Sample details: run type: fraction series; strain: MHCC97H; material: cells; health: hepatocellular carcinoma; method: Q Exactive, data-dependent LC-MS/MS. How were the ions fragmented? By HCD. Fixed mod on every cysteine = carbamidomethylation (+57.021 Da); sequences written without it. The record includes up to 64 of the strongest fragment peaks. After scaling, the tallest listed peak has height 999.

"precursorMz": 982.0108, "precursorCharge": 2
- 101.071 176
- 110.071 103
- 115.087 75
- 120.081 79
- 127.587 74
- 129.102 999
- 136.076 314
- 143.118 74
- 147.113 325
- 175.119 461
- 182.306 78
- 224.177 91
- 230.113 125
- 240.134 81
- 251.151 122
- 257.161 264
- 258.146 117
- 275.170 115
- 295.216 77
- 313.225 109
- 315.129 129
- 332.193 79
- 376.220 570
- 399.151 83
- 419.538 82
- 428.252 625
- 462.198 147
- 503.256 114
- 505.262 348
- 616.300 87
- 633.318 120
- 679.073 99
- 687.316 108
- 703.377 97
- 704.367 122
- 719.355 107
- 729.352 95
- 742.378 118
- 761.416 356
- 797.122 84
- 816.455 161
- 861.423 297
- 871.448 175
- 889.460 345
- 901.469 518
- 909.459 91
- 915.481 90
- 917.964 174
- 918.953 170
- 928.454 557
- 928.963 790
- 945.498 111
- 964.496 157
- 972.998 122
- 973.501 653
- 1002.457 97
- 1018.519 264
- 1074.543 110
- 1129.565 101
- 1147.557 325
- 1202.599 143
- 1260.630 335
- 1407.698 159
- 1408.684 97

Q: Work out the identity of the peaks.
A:
147.11,y1
275.17,y2
376.22,y3
505.26,y4
633.32,y5
761.42,y6
889.46,y7
1018.52,y8
1147.56,y9
1260.63,y10
1407.70,y11
704.37,y11^2
861.42,y14^2
917.96,y15^2
313.23,b3
428.25,b4
703.38,b6
816.46,b7
945.50,b8
1074.54,b9
1202.60,b10
129.10,y1-H2O
257.16,y2-H2O
258.15,y2-NH3
616.30,y5-NH3
871.45,y7-H2O
1129.57,y9-H2O
909.46,y15-NH3^2
224.18,b2-H2O
295.22,b3-H2O
973.00,p-H2O^2
973.50,p-NH3^2
230.11,internal TQ
315.13,internal ADQ
462.20,internal ADQF
101.07,Q immonium
120.08,F immonium

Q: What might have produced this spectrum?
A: KLADQFLEEQKQETQK - 0.99

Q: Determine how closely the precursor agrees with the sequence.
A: Compared with the calculated m/z (982.0102), the error amounts to +0.6 ppm.

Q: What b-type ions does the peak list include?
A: b3, b4, b6, b7, b8, b9 and b10.

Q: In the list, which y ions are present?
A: y1, y2, y3, y4, y5, y6, y7, y8, y9, y10, y11, y14 and y15.

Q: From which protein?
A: Protein GOLM2 (GOLM2, Q6P4E1), residues 182 to 197.